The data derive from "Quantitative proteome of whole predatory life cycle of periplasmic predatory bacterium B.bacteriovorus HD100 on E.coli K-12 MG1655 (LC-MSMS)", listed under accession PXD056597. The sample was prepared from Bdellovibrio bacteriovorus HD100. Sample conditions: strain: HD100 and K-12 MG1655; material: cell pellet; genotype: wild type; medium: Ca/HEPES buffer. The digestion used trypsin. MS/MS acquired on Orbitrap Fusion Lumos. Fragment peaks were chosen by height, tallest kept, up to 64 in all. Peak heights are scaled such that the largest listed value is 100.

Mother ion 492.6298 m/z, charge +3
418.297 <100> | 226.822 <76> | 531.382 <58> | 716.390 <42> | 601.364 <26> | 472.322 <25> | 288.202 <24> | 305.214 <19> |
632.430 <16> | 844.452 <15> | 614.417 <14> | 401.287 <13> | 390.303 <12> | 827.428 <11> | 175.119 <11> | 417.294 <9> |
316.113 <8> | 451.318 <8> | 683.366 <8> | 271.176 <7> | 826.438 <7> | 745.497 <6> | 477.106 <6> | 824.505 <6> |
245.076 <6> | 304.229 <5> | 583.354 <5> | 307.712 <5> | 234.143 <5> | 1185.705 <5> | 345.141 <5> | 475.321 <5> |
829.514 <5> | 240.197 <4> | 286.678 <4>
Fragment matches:
- y1+, 175.12
- int(DE), 245.08
- y2-NH3+, 271.18
- y2+, 288.20
- intact tag, 305.21
- int(DEA), 316.11
- int(TQD), 345.14
- a1+, 390.30
- y3+, 401.29
- b1+, 418.30
- y4+, 472.32
- b2+, 531.38
- y5-H2O+, 583.35
- y5+, 601.36
- b3-H2O+, 614.42
- b3+, 632.43
- y6+, 716.39
- y7-H2O+, 826.44
- y7-NH3+, 827.43
- y7+, 844.45
Proposed peptide: [+304.2071]-LITQDEAILR (confident)
Mods: a TMTpro tag on the N-terminus; Calculated mass: 1474.8680 Da; Cleavages seen: 9 of 9; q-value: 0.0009; Taxon: Bdellovibrio bacteriovorus